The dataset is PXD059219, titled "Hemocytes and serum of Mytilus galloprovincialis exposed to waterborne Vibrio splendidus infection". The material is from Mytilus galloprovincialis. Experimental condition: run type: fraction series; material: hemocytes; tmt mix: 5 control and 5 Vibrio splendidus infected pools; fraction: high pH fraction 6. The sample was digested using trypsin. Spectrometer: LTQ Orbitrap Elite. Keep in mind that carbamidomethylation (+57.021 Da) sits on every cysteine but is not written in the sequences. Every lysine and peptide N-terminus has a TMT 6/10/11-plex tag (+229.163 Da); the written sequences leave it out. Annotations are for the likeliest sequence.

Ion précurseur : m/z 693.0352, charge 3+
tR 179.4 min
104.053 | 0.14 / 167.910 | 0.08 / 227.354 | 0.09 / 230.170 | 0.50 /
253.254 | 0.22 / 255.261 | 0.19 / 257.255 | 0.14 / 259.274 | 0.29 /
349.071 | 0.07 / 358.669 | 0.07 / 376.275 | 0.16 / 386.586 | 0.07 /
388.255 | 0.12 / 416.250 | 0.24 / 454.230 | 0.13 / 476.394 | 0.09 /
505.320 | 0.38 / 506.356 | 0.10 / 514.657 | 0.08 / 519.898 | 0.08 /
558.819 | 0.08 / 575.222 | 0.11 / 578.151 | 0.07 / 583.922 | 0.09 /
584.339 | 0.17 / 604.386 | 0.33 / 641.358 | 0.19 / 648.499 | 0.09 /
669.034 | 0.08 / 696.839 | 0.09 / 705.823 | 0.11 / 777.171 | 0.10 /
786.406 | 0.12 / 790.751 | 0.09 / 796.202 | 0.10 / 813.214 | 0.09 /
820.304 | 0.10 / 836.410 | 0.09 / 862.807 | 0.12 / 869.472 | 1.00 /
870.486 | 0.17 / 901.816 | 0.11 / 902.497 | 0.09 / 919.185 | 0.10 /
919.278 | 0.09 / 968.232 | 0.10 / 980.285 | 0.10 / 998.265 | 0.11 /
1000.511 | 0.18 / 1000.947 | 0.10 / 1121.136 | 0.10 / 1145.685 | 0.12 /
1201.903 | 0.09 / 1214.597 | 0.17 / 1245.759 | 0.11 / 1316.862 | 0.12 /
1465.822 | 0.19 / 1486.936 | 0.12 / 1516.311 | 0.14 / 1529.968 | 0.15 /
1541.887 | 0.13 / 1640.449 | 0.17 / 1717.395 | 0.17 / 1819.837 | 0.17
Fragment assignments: 376.275: y1, 505.320: y2, 604.386: y3, 416.250: b1, 584.339: b3, 641.358: b4, 869.472: b6, 1000.511: b7, 1214.597: b9, 388.255: a1, 454.230: internal PAGLD, 104.053: imm(M), 230.170: whole tag
Top hit: WPAGLDMVDQMVEK
Estimated confidence: near certain, 99%
Mods: only the fixed ones
Monoisotopic mass: 2076.0790 Da
Precursor error: +2.3 ppm
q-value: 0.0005
Species: Mytilus galloprovincialis
Neutral mass: 2076.084 Da